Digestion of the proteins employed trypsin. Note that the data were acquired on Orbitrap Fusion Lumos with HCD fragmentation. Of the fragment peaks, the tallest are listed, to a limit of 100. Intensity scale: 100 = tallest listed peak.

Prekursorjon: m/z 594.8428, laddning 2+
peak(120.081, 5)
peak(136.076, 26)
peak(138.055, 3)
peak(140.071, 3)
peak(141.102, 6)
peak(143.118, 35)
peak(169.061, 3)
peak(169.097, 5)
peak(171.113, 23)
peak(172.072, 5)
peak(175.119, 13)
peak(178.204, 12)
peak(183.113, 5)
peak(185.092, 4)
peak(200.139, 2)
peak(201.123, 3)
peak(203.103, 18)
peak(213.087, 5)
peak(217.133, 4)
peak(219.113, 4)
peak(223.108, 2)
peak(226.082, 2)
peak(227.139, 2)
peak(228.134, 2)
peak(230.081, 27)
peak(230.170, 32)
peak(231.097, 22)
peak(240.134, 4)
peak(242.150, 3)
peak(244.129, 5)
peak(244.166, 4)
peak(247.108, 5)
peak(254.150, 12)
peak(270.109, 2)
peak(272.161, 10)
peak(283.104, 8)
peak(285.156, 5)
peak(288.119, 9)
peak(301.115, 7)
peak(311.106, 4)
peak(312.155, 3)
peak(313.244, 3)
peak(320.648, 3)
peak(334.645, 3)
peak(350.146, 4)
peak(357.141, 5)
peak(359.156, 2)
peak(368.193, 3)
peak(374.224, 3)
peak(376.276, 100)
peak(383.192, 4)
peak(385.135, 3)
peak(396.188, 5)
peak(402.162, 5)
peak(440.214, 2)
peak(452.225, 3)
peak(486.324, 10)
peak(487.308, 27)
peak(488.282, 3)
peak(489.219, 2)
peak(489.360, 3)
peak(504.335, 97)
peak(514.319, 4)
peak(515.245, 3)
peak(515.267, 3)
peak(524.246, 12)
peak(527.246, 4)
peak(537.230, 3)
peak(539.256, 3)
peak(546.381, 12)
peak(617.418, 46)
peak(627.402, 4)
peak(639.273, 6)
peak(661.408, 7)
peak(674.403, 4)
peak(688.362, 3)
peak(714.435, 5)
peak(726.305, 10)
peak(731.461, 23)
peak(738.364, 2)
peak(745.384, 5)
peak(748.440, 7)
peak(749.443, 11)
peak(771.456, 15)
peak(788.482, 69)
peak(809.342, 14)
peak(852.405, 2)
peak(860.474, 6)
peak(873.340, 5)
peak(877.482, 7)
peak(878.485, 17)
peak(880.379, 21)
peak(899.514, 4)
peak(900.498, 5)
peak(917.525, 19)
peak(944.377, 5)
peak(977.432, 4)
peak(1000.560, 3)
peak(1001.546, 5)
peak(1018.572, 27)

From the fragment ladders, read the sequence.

The precursor's neutral mass is 1187.671 Da, given m/z 594.8428 and charge 2+.

y ladder (C-terminus first), start = water + proton (19.018):
y1 376.276: +357.258 = K(+229.16)
y2 504.335: +128.059 = Q
y3 617.418: +113.083 = L/I
y4 731.461: +114.043 = N
y5 788.482: +57.021 = G
y6 917.525: +129.043 = E
y7 1018.572: +101.047 = T
Remaining mass between the last y ion and MH+: 170.11 = a gap (could be A + V, or G + L/I, in either order)

Take a proton (1.007) as the start and read the b series from the N-terminus:
b2 171.113: +170.106 = a gap (could be A + V, or G + L/I, in either order)
b3 272.161: +101.048 = T

Putting the steps together: [170.106 Da]TEGNLQK[TMT6plex]. This is not a full sequence. Each L may be isoleucine.

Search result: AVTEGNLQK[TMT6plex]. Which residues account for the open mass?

AV weighs 170.106, for the gap of 170.106.
Whole peptide: calculated 1187.671 Da, measured 1187.671.

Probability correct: 99%
Annotation:
376.276 y1
504.335 y2
617.418 y3
731.461 y4
788.482 y5
917.525 y6
1018.572 y7
171.113 b2
272.161 b3
486.324 y2-H2O
487.308 y2-NH3
714.435 y4-NH3
771.456 y5-NH3
899.514 y6-H2O
900.498 y6-NH3
1000.560 y7-H2O
1001.546 y7-NH3
254.150 b3-H2O
383.192 b4-H2O
440.214 b5-H2O
143.118 a2
244.166 a3
172.072 int. GN
183.113 int. VT-H2O
200.139 int. NL-CO
201.123 int. VT
203.103 int. TE-CO
213.087 int. TE-H2O
228.134 int. NL
231.097 int. TE
242.150 int. LQ
270.109 int. TEG-H2O
283.104 int. EGN-H2O
285.156 int. GNL
288.119 int. TEG
301.115 int. EGN
402.162 int. TEGN
230.170 tag ion